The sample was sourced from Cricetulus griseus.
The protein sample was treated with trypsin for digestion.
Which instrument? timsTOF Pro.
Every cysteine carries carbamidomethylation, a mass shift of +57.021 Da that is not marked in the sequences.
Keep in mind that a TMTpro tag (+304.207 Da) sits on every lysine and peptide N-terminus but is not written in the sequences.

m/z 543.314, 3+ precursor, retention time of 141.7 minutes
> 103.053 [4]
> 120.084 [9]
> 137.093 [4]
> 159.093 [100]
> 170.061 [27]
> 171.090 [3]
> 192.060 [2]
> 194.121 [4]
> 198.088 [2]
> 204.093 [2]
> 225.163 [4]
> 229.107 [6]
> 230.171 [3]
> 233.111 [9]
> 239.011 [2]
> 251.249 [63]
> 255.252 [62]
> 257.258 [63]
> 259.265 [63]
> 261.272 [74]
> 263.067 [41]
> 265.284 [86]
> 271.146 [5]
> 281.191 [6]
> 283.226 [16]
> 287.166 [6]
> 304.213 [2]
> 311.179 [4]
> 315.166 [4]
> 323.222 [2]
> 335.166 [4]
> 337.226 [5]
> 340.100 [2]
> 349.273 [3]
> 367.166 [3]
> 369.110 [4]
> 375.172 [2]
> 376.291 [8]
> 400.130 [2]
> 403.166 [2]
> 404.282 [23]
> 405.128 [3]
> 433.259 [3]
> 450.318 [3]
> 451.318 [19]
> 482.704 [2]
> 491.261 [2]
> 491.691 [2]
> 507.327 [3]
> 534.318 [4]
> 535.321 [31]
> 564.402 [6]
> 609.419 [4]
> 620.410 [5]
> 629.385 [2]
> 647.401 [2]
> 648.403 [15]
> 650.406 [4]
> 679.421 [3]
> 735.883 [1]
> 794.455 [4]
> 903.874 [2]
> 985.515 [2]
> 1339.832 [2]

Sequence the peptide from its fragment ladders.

The precursor sits at m/z 543.314 with charge 3+, so the neutral mass is 1626.920 Da.

y series, C-terminal residue first, counted from water plus a proton (19.018):
y1 451.318: +432.300 = K(+304.21)
y2 564.402: +113.084 = L/I
y4 794.455: +230.053 = tentatively D + D
Step from the last y ion to MH+: 833.47 = residues not identified by this step

b series from the N-terminal end, starting value H+ (1.007):
b1 404.282: +403.275 = V with the terminal +304.21
b2 535.321: +131.039 = M
b3 648.403: +113.082 = L/I

Across the two ladders, b 648.403 to the complement of y 794.455: 186.08 = W

What the steps support is VMLW<gap 230.053>LK; they leave the rest open. Each L may be isoleucine.

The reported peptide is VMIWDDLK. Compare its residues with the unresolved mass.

- DD: calculated 230.054, observed 230.053
The whole peptide comes to 1626.930 Da, against 1626.920 measured.

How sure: 99%
Marked peaks: 159.093 immonium W, 535.321 b2, 404.282 b1, 451.318 y1, 648.403 b3, 564.402 y2, 620.410 a3, 794.455 y4, 507.327 a2